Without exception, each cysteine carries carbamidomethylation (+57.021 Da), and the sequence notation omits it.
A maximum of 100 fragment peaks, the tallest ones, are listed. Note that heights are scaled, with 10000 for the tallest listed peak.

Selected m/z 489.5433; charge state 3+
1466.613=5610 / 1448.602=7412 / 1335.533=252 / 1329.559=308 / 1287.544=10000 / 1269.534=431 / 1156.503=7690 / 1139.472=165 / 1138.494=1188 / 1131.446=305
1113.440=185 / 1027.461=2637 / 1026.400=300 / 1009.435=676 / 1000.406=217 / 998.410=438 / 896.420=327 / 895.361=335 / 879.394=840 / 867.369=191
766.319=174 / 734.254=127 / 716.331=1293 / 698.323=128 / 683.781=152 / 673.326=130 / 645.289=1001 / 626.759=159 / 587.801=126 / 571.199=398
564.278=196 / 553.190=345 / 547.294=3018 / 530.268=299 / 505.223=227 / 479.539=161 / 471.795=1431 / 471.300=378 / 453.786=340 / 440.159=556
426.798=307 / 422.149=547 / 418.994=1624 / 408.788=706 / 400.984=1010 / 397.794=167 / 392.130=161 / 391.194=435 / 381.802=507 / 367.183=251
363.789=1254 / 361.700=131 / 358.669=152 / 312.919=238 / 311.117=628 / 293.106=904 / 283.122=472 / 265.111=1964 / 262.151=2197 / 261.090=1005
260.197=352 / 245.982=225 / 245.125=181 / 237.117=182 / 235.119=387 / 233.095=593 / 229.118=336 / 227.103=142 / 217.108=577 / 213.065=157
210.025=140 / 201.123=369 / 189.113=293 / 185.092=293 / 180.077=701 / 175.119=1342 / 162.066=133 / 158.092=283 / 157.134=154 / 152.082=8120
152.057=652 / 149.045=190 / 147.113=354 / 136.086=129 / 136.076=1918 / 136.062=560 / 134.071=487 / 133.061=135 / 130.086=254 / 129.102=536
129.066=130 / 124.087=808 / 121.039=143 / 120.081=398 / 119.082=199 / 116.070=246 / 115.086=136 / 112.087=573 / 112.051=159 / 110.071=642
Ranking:
1. (ac)-HMEMYADRESR	0.85
Modified residues: acetylation on the N-terminus | Matched intensity: 64% | From protein: Acetyl-CoA carboxylase 1 (ACACA, Q13085) | Measured neutral mass: 1465.608 Da | Stretches of unproven order: A6-D7
Fragment matches: H immonium at 110.071 | R-NH3 immonium at 112.087 | Y immonium at 136.076 | a1 at 152.082 | y1-NH3 at 158.092 | y1 at 175.119 | b1 at 180.077 | int(ME-CO) at 233.095 | y2-NH3 at 245.125 | int(ME) at 261.090 | y2 at 262.151 | a2 at 283.122 | b2-H2O at 293.106 | b2 at 311.117 | y6-NH3++ at 358.669 | y6++ at 367.183 | y3 at 391.194 | int(MEM) at 392.130 | b3-H2O at 422.149 | b3 at 440.159 | y4-NH3 at 530.268 | y4 at 547.294 | b4-H2O at 553.190 | b4 at 571.199 | y5-NH3 at 645.289 | y6-NH3 at 716.331 | y7-NH3 at 879.394 | y7 at 896.420 | y8 at 1027.461 | y9-H2O at 1138.494 | y9-NH3 at 1139.472 | y9 at 1156.503 | y10-H2O at 1269.534 | y10 at 1287.544 | p at 1466.613

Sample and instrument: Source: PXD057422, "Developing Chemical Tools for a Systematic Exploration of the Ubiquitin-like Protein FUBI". Species of origin: Homo sapiens. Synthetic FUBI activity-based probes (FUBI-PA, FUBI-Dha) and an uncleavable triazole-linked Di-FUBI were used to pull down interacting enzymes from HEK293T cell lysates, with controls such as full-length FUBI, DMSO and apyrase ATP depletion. Digest: trypsin. Measurements were performed with Orbitrap Exploris 480 as the instrument. Peaks come from MaxQuant's processed lists, in which most multiply charged fragments are given as 1+.